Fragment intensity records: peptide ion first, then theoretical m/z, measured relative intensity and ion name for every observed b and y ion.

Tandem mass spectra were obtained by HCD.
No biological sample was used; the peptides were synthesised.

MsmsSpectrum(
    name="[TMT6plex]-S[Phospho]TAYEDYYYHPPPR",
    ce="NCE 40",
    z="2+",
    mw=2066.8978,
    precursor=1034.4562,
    ions=[
    (175.119, 15.0, "y1"),
    (272.172, 12.0, "y2"),
    (369.224, 23.0, "y3"),
    (397.169, 10.0, "b1"),
    (466.277, 100.0, "y4"),
    (569.253, 2.0, "b3"),
    (603.336, 11.0, "y5"),
    (732.317, 1.0, "b4"),
    (766.399, 6.0, "y6"),
    (929.463, 5.0, "y7"),
    (1092.526, 28.0, "y8"),
    (1207.553, 5.0, "y9"),
    (1302.513, 1.0, "b8"),
    (1336.596, 3.0, "y10"),
    (1499.659, 4.0, "y11"),
    (1570.696, 2.0, "y12"),
    (1671.744, 2.0, "y13"),
    (1796.741, 2.0, "b12")
]
)

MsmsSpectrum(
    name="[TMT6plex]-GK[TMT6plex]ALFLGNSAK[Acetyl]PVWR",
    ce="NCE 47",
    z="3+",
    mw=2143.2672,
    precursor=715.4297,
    ions=[
    (175.119, 91.0, "y1"),
    (287.192, 17.0, "b1"),
    (322.728, 28.0, "b2++"),
    (358.247, 83.0, "b3++"),
    (361.198, 25.0, "y2"),
    (414.789, 100.0, "b4++"),
    (460.267, 7.0, "y3"),
    (488.323, 68.0, "b5++"),
    (544.865, 23.0, "b6++"),
    (557.319, 66.0, "y4"),
    (573.376, 20.0, "b7++"),
    (630.397, 29.0, "b8++"),
    (644.450, 27.0, "b2"),
    (673.913, 14.0, "b9++"),
    (709.432, 9.0, "b10++"),
    (715.487, 21.0, "b3"),
    (727.425, 13.0, "y5"),
    (798.462, 13.0, "y6"),
    (828.571, 18.0, "b4"),
    (885.494, 11.0, "y7"),
    (975.639, 9.0, "b5"),
    (999.537, 7.0, "y8"),
    (1056.558, 19.0, "y9"),
    (1088.723, 3.0, "b6"),
    (1145.745, 3.0, "b7"),
    (1169.643, 8.0, "y10"),
    (1259.788, 3.0, "b8"),
    (1316.711, 6.0, "y11"),
    (1429.795, 2.0, "y12")
]
)

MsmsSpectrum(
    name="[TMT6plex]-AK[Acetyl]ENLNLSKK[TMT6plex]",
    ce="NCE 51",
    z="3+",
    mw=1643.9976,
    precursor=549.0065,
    ions=[
    (236.160, 6.0, "b2++"),
    (296.205, 5.0, "y3++"),
    (300.681, 5.0, "b3++"),
    (301.207, 59.0, "b1"),
    (376.276, 84.0, "y1"),
    (471.313, 100.0, "b2"),
    (504.371, 21.0, "y2"),
    (591.403, 31.0, "y3"),
    (600.355, 54.0, "b3"),
    (704.487, 5.0, "y4"),
    (714.398, 57.0, "b4"),
    (827.482, 3.0, "b5"),
    (941.525, 3.0, "b6")
]
)

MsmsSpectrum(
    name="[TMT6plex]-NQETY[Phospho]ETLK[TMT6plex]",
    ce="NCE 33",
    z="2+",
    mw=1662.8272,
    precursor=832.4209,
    ions=[
    (344.213, 51.0, "b1"),
    (376.276, 100.0, "y1"),
    (472.272, 42.0, "b2"),
    (489.360, 22.0, "y2"),
    (590.407, 29.0, "y3"),
    (601.314, 37.0, "b3"),
    (702.362, 13.0, "b4"),
    (719.450, 11.0, "y4"),
    (945.392, 12.0, "b5"),
    (962.480, 7.0, "y5"),
    (1063.527, 18.0, "y6"),
    (1074.434, 14.0, "b6"),
    (1288.566, 10.0, "b8")
]
)

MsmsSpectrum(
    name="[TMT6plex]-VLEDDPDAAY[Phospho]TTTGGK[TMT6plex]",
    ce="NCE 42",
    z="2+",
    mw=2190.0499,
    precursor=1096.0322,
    ions=[
    (329.239, 100.0, "b1"),
    (376.276, 30.0, "y1"),
    (433.297, 23.0, "y2"),
    (442.323, 40.0, "b2"),
    (490.319, 46.0, "y3"),
    (571.365, 27.0, "b3"),
    (591.366, 27.0, "y4"),
    (686.392, 52.0, "b4"),
    (692.414, 20.0, "y5"),
    (793.462, 20.0, "y6"),
    (801.419, 85.0, "b5"),
    (898.472, 3.0, "b6"),
    (1013.499, 22.0, "b7"),
    (1036.491, 4.0, "y7"),
    (1084.536, 7.0, "b8"),
    (1107.528, 3.0, "y8"),
    (1155.573, 7.0, "b9"),
    (1178.566, 8.0, "y9"),
    (1390.645, 7.0, "y11")
]
)

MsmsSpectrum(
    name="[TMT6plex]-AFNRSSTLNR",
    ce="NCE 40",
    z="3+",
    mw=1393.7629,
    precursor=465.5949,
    ions=[
    (175.119, 100.0, "y1"),
    (289.162, 14.0, "y2"),
    (301.207, 54.0, "b1"),
    (359.714, 10.0, "b4++"),
    (402.246, 21.0, "y3"),
    (417.233, 3.0, "y7++"),
    (446.746, 10.0, "b6++"),
    (448.276, 42.0, "b2"),
    (474.254, 9.0, "y8++"),
    (497.269, 23.0, "b7++"),
    (503.294, 24.0, "y4"),
    (547.789, 11.0, "y9++"),
    (553.811, 7.0, "b8++"),
    (562.319, 33.0, "b3"),
    (590.326, 31.0, "y5"),
    (610.833, 19.0, "b9++"),
    (677.358, 47.0, "y6"),
    (993.531, 3.0, "b7")
]
)

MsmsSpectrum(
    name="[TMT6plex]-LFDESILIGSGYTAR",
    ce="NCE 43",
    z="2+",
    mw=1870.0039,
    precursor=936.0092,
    ions=[
    (175.119, 83.0, "y1"),
    (246.156, 15.0, "y2"),
    (343.254, 74.0, "b1"),
    (490.323, 24.0, "b2"),
    (567.289, 19.0, "y5"),
    (605.350, 100.0, "b3"),
    (711.342, 20.0, "y7"),
    (734.392, 48.0, "b4"),
    (821.424, 67.0, "b5"),
    (824.426, 16.0, "y8"),
    (934.508, 59.0, "b6"),
    (1047.592, 38.0, "b7"),
    (1050.594, 14.0, "y10"),
    (1137.626, 26.0, "y11"),
    (1266.669, 62.0, "y12"),
    (1381.696, 15.0, "y13"),
    (1528.764, 25.0, "y14")
]
)

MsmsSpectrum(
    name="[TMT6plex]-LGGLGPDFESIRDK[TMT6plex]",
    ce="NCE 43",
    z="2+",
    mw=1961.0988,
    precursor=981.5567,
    ions=[
    (343.254, 50.0, "b1"),
    (376.276, 100.0, "y1"),
    (400.276, 43.0, "b2"),
    (457.297, 73.0, "b3"),
    (491.303, 25.0, "y2"),
    (562.319, 9.0, "y7++"),
    (570.381, 33.0, "b4"),
    (627.403, 23.0, "b5"),
    (647.404, 7.0, "y3"),
    (760.488, 8.0, "y4"),
    (839.482, 30.0, "b7"),
    (847.520, 21.0, "y5"),
    (976.562, 5.0, "y6"),
    (986.551, 4.0, "b8"),
    (1115.593, 6.0, "b9"),
    (1123.631, 37.0, "y7"),
    (1202.625, 2.0, "b10"),
    (1315.710, 4.0, "b11"),
    (1335.711, 4.0, "y9"),
    (1392.732, 5.0, "y10")
]
)

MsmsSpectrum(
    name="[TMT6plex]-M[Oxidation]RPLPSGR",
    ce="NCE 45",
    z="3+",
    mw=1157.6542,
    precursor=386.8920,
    ions=[
    (175.119, 80.0, "y1"),
    (208.616, 5.0, "y4++"),
    (232.140, 12.0, "y2"),
    (319.172, 24.0, "y3"),
    (372.225, 2.0, "b4++"),
    (377.206, 2.0, "b1"),
    (391.735, 7.0, "y7++"),
    (416.225, 100.0, "y4"),
    (529.309, 10.0, "y5"),
    (626.362, 43.0, "y6")
]
)